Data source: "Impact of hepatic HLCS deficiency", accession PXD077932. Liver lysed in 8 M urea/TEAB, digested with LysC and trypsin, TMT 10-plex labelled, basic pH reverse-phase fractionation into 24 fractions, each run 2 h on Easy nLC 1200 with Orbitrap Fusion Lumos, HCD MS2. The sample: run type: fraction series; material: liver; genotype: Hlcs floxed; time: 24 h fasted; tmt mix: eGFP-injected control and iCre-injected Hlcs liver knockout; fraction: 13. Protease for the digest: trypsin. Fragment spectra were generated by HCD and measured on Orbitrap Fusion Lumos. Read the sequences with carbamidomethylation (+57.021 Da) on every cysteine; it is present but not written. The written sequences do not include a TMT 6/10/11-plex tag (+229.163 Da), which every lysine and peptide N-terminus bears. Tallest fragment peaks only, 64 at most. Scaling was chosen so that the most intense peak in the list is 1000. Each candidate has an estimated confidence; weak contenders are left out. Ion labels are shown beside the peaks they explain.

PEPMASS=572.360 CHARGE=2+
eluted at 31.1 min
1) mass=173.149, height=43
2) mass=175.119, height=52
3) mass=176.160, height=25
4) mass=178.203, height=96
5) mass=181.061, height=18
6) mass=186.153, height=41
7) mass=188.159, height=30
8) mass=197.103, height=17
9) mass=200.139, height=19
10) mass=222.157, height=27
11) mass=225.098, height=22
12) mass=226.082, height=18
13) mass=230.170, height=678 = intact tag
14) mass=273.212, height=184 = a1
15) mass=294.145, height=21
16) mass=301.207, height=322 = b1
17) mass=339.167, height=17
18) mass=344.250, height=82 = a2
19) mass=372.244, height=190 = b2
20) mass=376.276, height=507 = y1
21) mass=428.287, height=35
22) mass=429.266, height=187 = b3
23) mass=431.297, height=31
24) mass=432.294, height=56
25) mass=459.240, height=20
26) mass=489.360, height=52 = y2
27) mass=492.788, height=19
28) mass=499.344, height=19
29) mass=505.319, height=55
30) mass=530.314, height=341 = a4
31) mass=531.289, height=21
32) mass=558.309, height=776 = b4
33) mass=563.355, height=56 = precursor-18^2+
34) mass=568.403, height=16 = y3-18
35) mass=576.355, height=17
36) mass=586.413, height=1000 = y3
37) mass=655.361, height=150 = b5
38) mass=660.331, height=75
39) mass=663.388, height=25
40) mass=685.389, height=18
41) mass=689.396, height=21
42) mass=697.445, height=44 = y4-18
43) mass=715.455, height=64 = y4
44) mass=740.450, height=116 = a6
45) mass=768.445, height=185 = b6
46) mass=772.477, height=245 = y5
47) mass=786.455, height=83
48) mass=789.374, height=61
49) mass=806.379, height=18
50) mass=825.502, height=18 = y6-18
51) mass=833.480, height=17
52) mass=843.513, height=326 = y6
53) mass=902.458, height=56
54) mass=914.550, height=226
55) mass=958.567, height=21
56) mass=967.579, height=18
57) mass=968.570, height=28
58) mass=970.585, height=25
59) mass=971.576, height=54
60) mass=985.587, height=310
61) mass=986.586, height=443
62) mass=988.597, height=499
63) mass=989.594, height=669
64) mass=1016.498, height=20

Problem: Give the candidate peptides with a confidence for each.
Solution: AAGEPIK
Confidence: 99%

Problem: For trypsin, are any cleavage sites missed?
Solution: Missed sites: 0.

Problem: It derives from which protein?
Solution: DnaJ homolog subfamily C member 2 (Dnajc2, P54103), residues 125 to 131.

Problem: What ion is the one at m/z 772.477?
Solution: The peak at m/z 772.477 comes from y5, that is, the last 5 residues (GEPIK), charge 1+.

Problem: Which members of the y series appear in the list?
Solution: y1, y2, y3, y4, y5 and y6.